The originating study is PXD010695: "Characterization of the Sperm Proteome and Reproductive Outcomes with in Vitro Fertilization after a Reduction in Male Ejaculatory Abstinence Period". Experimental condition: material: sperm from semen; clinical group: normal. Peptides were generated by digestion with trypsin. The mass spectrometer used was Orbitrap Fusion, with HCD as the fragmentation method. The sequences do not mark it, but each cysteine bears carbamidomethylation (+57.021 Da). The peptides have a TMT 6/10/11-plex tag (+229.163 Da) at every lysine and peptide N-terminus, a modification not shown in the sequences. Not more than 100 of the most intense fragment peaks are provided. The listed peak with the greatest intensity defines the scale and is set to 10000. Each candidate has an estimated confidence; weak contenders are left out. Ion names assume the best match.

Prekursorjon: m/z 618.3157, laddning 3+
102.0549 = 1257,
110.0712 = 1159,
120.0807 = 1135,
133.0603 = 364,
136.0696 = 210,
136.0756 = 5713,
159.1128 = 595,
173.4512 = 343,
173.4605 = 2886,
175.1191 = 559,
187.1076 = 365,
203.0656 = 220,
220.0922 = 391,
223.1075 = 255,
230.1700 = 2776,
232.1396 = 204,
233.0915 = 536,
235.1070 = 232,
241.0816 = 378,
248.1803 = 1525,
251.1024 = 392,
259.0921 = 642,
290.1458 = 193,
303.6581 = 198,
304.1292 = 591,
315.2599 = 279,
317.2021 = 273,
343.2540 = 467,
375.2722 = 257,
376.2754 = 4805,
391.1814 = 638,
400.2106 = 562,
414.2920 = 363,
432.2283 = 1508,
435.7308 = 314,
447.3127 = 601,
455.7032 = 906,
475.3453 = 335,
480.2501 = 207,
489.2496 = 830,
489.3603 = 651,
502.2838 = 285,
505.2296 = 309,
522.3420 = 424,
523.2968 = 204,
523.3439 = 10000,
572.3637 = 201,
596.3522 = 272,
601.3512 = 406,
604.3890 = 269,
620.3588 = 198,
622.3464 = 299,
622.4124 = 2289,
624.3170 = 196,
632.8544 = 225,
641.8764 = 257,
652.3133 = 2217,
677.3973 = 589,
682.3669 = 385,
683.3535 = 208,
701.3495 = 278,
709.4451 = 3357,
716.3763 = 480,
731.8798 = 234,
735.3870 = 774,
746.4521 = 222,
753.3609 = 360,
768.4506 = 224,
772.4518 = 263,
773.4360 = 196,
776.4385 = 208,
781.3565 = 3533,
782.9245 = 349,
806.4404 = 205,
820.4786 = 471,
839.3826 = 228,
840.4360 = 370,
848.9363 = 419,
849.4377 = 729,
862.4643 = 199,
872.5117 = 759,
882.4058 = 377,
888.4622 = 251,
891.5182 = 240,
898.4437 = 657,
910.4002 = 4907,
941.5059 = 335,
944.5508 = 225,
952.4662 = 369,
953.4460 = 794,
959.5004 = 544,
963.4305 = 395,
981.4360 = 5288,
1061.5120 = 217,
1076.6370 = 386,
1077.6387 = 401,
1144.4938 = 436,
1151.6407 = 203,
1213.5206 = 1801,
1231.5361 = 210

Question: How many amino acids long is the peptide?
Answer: 12 amino acid residues.

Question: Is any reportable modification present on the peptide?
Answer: Yes, the peptide has deamidation on N2.

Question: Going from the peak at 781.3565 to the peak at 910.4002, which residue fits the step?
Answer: Gap: 129.0437 | Match: glutamate (E) | Residue mass: 129.0426

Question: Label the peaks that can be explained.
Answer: y1 +K (376.2754); y2 +F (523.3439); y3 +V (622.4124); y4 +S (709.4451); y5 +Y (872.5117); b1 +S (317.2021); b2 +N(deam) (432.2283); b3 +G (489.2496); b4 +Y (652.3133); b5 +E (781.3565); b6 +E (910.4002); b7 +A (981.4360); b8 +Y (1144.4938); b9 +S (1231.5361); b7-H2O (963.4305); b9-H2O (1213.5206); a4 (624.3170); a5 (753.3609); a6 (882.4058); a7 (953.4460); int(SV-CO) (159.1128); int(SV) (187.1076); int(YS-CO) (223.1075); int(YS-H2O) (233.0915); int(AY) (235.1070); int(EE-H2O) (241.0816); int(YS) (251.1024); int(EE) (259.0921); E immonium (102.0549); F immonium (120.0807); Y immonium (136.0756); tag ion (230.1700)

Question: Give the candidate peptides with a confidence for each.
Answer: SN(deam)GYEEAYSVFK
How sure: almost certain

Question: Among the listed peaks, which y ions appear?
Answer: y1, y2, y3, y4 and y5.

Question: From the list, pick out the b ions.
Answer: b1, b2, b3, b4, b5, b6, b7, b8 and b9.